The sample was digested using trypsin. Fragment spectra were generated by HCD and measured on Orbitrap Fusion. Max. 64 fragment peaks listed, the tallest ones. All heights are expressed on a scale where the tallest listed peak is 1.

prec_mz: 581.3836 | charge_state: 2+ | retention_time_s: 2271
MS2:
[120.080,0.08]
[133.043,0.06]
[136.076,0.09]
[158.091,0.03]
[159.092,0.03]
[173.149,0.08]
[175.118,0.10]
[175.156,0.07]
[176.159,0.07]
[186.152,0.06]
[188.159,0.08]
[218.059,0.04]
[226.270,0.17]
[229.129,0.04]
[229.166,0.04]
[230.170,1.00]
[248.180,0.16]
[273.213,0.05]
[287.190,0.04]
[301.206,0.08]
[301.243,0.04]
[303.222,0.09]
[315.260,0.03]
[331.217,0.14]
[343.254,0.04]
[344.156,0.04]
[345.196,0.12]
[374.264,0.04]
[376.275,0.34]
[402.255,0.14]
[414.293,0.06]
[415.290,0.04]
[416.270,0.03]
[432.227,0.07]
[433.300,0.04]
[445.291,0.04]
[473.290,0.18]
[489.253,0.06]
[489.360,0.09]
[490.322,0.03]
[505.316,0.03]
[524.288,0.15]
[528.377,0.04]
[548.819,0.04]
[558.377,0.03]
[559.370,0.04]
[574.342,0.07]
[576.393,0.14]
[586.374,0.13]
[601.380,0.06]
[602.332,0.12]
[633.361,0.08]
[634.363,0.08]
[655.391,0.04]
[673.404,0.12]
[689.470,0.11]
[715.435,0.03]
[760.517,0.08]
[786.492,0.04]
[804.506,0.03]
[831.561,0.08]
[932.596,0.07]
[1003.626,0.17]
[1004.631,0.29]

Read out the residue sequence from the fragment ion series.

Given a precursor m/z of 581.3836 and a charge of 2+, the neutral mass equals 1160.753 Da.

The y-ion series, read from the C-terminus, with a start of 19.018 (water plus a proton):
y1 376.275: +357.257 = K(+229.16)
y2 489.360: +113.085 = L/I
y3 576.393: +87.033 = S
y4 689.470: +113.077 = L/I
y5 760.517: +71.047 = A
y6 831.561: +71.044 = A
Subtract the last y ion from the whole peptide (MH+): 330.20 = T with the terminal +229.16

b series, read from the N-terminus, beginning at a proton (1.007):
b1 331.217: +330.210 = T with the terminal +229.16
b2 402.255: +71.038 = A
b3 473.290: +71.035 = A
b4 586.374: +113.084 = L/I
b5 673.404: +87.030 = S
b6 786.492: +113.088 = L/I
Gap between the last b ion and the whole peptide (MH+, less water): 357.26 = K(+229.16)

For the matched peptide, (tmt)-TAALSLK(tmt), the calculated mass is 1160.753 Da. Caveat: nothing in these steps tells L from I.

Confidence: 99%
Peak identities: 230.170: whole tag; 303.222: a1; 331.217: b1; 374.264: a2; 376.275: y1; 402.255: b2; 445.291: a3; 473.290: b3; 489.360: y2; 558.377: y3-H2O; 559.370: y3-NH3; 576.393: y3; 586.374: b4; 655.391: b5-H2O; 673.404: b5; 689.470: y4; 760.517: y5; 786.492: b6; 831.561: y6